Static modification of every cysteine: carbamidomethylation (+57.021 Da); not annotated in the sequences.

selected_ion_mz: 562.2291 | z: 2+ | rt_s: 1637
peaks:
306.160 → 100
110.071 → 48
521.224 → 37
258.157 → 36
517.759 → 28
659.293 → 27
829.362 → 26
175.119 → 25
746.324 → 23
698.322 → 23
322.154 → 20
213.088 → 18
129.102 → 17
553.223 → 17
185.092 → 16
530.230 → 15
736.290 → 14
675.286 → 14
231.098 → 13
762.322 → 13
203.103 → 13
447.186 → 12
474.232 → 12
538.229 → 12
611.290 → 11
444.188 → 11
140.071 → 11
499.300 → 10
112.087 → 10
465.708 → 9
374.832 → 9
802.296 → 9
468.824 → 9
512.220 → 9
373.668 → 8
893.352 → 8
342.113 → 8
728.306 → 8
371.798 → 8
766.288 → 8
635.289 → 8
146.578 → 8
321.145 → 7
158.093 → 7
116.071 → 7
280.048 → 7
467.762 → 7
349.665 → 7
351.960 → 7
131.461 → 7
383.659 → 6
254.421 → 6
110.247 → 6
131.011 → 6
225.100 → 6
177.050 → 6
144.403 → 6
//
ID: ETMSHTDM(ox)R, 0.60; or ETM(ox)SHTDMR, 0.40
These differ only in where the modification sits.
From protein: Aminotransferase class V-fold PLP-dependent enzyme (GQ588_14475, A0A857DK66); Protein positions: 26-34; Species: Dehalobacter restrictus
Matched peaks (top candidate): [(110.071, "immonium H"), (112.087, "immonium R-NH3"), (158.093, "y1-NH3"), (175.119, "y1"), (203.103, "a2"), (213.088, "b2-H2O"), (231.098, "b2"), (258.157, "y2-CH4SO"), (322.154, "y2"), (447.186, "y7 2+"), (474.232, "y4-CH4SO"), (530.230, "precursor-CH4SO 2+"), (538.229, "y4"), (553.223, "precursor-H2O 2+"), (611.290, "y5-CH4SO"), (675.286, "y5"), (698.322, "y6-CH4SO"), (762.322, "y6"), (802.296, "b7"), (829.362, "y7-CH4SO"), (893.352, "y7")]

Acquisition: This sample is of Dehalobacter restrictus origin. The digestion used trypsin. Spectra were recorded on Orbitrap Exploris 480 using HCD fragmentation.